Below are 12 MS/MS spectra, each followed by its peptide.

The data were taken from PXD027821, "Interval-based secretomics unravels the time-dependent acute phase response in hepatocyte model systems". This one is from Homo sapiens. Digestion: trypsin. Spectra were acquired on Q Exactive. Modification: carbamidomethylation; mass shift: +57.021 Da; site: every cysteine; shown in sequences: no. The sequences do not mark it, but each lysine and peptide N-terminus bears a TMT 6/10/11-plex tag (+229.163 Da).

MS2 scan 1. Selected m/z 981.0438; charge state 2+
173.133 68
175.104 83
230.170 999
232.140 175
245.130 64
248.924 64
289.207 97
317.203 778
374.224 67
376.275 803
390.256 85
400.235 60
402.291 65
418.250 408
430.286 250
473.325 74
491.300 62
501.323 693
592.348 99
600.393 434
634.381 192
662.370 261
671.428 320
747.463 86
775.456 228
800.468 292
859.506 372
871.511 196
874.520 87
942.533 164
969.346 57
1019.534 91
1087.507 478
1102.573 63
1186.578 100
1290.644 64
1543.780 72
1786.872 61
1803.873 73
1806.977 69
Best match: SIAVAEAACPGITDK
How sure: 0.99
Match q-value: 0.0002
Annotated peaks: 230.170 tag ion, 376.275 y1+, 317.203 b1+, 501.323 b3+, 600.393 b4+, 859.506 y6+, 671.428 b5+, 800.468 b6+, 430.286 b2+, 871.511 b7+, 942.533 b8+, 592.348 y3+, 289.207 a1+, 1019.534 y7+, 473.325 a3+, 402.291 a2+, 1290.644 y10+, 1102.573 b9+, 491.300 y2+

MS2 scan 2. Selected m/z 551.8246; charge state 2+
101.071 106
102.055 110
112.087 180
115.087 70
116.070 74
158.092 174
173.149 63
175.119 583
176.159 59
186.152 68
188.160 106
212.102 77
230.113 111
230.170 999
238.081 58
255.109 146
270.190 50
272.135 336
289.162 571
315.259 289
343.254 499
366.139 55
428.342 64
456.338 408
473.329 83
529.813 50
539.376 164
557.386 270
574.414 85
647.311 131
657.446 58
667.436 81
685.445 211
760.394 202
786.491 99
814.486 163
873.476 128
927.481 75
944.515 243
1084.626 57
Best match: LLTQENR
How sure: 0.99
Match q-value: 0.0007
Annotated peaks: 230.170 tag ion, 175.119 y1+, 289.162 y2+, 343.254 b1+, 456.338 b2+, 272.135 y2-NH3+, 315.259 a1+, 557.386 b3+, 685.445 b4+, 760.394 y6+, 112.087 imm(R-NH3), 158.092 y1-NH3+, 539.376 b3-H2O+, 814.486 b5+, 647.311 y5+, 230.113 internal TQ, 102.055 imm(E), 101.071 imm(Q), 786.491 a5+, 667.436 b4-H2O+, 212.102 internal TQ-H2O, 428.342 a2+, 657.446 a4+

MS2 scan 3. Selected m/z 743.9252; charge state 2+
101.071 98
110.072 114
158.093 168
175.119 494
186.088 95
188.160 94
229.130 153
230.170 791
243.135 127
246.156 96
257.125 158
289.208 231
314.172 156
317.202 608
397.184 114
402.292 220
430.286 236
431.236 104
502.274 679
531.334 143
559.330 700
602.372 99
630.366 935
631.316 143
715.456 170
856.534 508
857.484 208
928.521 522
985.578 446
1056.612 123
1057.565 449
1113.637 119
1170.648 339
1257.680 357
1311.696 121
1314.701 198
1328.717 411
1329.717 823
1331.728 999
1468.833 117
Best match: SIEALLEAGQAR
How sure: 0.99
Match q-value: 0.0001
Annotated peaks: 630.366 b4+, 230.170 tag ion, 559.330 b3+, 502.274 y5+, 317.202 b1+, 928.521 y9+, 856.534 b6+, 175.119 y1+, 1057.565 y10+, 985.578 b7+, 1170.648 y11+, 430.286 b2+, 289.208 a1+, 402.292 a2+, 857.484 y8+, 158.093 y1-NH3+, 257.125 internal AGQ, 314.172 internal IEA, 229.130 y2-NH3+, 631.316 y6+, 531.334 a3+, 243.135 internal IE, 1056.612 b8+, 1113.637 b9+, 431.236 y4+, 602.372 a4+, 101.071 imm(Q), 246.156 y2+, 186.088 internal GQ

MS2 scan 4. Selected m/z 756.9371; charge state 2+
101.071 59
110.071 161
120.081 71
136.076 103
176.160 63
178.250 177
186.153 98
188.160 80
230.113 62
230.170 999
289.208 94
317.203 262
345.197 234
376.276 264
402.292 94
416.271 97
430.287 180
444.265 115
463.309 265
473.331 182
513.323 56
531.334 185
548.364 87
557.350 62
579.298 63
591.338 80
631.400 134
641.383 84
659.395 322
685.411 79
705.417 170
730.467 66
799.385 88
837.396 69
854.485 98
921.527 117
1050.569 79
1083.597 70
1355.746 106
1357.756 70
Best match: SLTQVYESK
How sure: 0.99
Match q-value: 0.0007
Annotated peaks: 230.170 tag ion, 659.395 b4+, 463.309 y2+, 376.276 y1+, 317.203 b1+, 531.334 b3+, 430.287 b2+, 631.400 a4+, 921.527 b6+, 136.076 imm(Y), 854.485 y5+, 289.208 a1+, 402.292 a2+, 641.383 b4-H2O+, 1050.569 b7+, 1083.597 y7+, 101.071 imm(Q), 513.323 b3-H2O+

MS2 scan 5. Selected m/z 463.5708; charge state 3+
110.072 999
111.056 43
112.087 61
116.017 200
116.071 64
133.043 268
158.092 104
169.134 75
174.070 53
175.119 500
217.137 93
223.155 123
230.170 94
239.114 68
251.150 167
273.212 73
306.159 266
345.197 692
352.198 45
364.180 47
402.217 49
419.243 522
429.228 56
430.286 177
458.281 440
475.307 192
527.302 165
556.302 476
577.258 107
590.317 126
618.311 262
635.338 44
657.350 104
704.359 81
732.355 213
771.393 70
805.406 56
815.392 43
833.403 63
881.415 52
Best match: DLCNTHLMR
How sure: 0.99
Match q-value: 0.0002
Annotated peaks: 110.072 imm(H), 345.197 b1+, 419.243 y3+, 175.119 y1+, 556.302 y4+, 458.281 b2+, 133.043 imm(C(cam)), 306.159 y2+, 618.311 b3+, 732.355 b4+, 430.286 a2+, 251.150 internal HL, 590.317 a3+, 223.155 internal HL-CO, 158.092 y1-NH3+, 657.350 y5+, 230.170 tag ion, 704.359 a4+, 771.393 y6+, 239.114 internal TH, 833.403 b5+, 112.087 imm(R-NH3), 805.406 a5+, 402.217 y3-NH3+, 352.198 internal THL, 815.392 b5-H2O+

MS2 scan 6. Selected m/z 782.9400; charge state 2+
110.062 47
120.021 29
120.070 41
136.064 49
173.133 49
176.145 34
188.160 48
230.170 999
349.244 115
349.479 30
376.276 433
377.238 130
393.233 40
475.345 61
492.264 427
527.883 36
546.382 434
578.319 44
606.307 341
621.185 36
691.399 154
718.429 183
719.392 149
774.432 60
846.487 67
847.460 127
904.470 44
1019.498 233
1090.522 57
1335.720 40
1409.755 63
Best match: FDNIQGDAVK
How sure: 0.99
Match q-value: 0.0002
Annotated peaks: 230.170 tag ion, 546.382 y3+, 376.276 y1+, 492.264 b2+, 606.307 b3+, 1019.498 b7+, 718.429 y5+, 691.399 a4+, 719.392 b4+, 377.238 b1+, 349.244 a1+, 846.487 y6+, 475.345 y2+, 774.432 precursor-NH3++, 578.319 a3+, 904.470 b6+

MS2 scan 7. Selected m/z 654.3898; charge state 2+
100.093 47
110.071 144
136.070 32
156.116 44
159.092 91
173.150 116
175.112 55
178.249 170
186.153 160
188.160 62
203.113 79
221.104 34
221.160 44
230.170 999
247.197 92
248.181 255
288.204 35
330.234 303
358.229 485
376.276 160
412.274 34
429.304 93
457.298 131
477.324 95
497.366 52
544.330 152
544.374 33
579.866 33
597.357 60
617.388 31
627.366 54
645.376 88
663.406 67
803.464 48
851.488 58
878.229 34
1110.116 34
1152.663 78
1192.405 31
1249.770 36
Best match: QVSTWTK
How sure: 0.99
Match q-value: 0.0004
Annotated peaks: 230.170 tag ion, 358.229 b1+, 330.234 a1+, 376.276 y1+, 544.330 b3+, 457.298 b2+, 477.324 y2+, 429.304 a2+, 159.092 imm(W), 645.376 b4+, 663.406 y3+, 851.488 y5+, 627.366 b4-H2O+

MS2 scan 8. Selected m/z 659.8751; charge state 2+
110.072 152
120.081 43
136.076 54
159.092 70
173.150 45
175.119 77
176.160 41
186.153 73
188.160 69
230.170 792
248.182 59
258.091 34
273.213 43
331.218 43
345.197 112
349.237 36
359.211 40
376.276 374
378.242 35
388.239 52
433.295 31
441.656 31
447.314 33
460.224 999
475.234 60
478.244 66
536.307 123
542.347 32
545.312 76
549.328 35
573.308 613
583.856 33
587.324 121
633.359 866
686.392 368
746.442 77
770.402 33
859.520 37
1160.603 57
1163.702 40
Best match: DDLIPCK
How sure: 0.99
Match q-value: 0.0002
Annotated peaks: 460.224 b2+, 633.359 y3+, 230.170 tag ion, 573.308 b3+, 376.276 y1+, 686.392 b4+, 536.307 y2+, 345.197 b1+, 746.442 y4+, 545.312 a3+, 859.520 y5+, 258.091 internal PC

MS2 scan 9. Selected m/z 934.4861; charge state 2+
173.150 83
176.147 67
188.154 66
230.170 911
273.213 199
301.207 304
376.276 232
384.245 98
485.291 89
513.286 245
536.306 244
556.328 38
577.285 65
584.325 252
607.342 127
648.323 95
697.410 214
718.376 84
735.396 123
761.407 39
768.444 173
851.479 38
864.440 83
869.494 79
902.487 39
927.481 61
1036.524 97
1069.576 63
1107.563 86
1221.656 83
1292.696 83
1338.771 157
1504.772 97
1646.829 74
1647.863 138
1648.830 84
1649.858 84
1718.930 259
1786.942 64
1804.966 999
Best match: AM[+15.9949]EALATAEQACK
How sure: 0.99
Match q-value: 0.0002
Annotated peaks: 230.170 tag ion, 301.207 b1+, 584.325 b4-CH4SO+, 513.286 b3-CH4SO+, 536.306 y2+, 376.276 y1+, 697.410 b5-CH4SO+, 273.213 a1+, 768.444 b6-CH4SO+, 607.342 y3+, 735.396 y4+, 384.245 b2-CH4SO+, 1036.524 y7+, 648.323 b4+, 1107.563 y8+, 718.376 y4-NH3+, 864.440 y5+, 869.494 b7-CH4SO+, 577.285 b3+, 1069.576 b9-CH4SO+, 761.407 b5+, 902.487 precursor-CH4SO++

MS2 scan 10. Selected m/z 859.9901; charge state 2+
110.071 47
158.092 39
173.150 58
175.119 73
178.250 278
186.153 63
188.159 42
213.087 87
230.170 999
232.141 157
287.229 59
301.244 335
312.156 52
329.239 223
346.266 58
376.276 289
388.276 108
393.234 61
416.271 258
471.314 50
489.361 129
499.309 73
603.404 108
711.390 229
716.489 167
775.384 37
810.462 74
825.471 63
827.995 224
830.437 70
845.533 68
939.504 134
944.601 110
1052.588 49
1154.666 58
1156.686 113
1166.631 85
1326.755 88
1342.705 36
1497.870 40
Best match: VSM[+15.9949]PDVELNLK
How sure: 0.99
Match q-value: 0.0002
Annotated peaks: 230.170 tag ion, 301.244 a1+, 376.276 y1+, 416.271 b2+, 711.390 b5-CH4SO+, 827.995 precursor-CH4SO++, 329.239 b1+, 716.489 y4+, 939.504 b7-CH4SO+, 489.361 y2+, 1156.686 y8+, 944.601 y6+, 388.276 a2+, 603.404 y3+, 1326.755 y10-CH4SO+, 1166.631 b9-CH4SO+, 810.462 b6-CH4SO+, 499.309 b3-CH4SO+, 845.533 y5+, 312.156 internal PDV, 1052.588 b8-CH4SO+, 775.384 b5+

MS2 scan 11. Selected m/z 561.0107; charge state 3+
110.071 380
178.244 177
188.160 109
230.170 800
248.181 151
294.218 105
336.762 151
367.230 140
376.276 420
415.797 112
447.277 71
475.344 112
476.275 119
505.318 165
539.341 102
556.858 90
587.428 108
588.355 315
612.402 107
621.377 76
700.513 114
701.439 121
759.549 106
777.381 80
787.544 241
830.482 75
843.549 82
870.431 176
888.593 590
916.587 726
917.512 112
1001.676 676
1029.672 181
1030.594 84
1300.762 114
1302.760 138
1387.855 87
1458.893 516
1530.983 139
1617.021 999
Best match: KLSEIM[+15.9949]EK
How sure: 0.99
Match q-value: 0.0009
Annotated peaks: 230.170 tag ion, 916.587 b4+, 1001.676 a5+, 888.593 a4+, 376.276 y1+, 588.355 y3-CH4SO+, 787.544 b3+, 1029.672 b5+, 505.318 y2+, 701.439 y4-CH4SO+, 700.513 b2+, 917.512 y6-CH4SO+, 587.428 b1+, 759.549 a3+, 294.218 b1++, 1030.594 y7-CH4SO+, 830.482 y5-CH4SO+

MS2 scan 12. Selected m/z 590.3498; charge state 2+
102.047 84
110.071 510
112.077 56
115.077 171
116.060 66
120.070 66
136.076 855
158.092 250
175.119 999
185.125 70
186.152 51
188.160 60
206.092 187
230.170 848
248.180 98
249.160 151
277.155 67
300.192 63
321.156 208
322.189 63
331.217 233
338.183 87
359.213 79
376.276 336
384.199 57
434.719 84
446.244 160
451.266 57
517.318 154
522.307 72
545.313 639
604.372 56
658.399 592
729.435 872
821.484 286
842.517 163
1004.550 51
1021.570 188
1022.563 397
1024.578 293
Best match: ESVIALYR
How sure: 0.99
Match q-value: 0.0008
Annotated peaks: 175.119 y1+, 729.435 b5+, 136.076 imm(Y), 230.170 tag ion, 545.313 b3+, 658.399 b4+, 821.484 y7+, 158.092 y1-NH3+, 331.217 a1+, 321.156 y2-NH3+, 842.517 b6+, 446.244 b2+, 517.318 a3+, 249.160 internal LY-CO, 338.183 y2+, 359.213 b1+, 522.307 y4+, 277.155 internal LY, 300.192 internal SVI, 451.266 y3+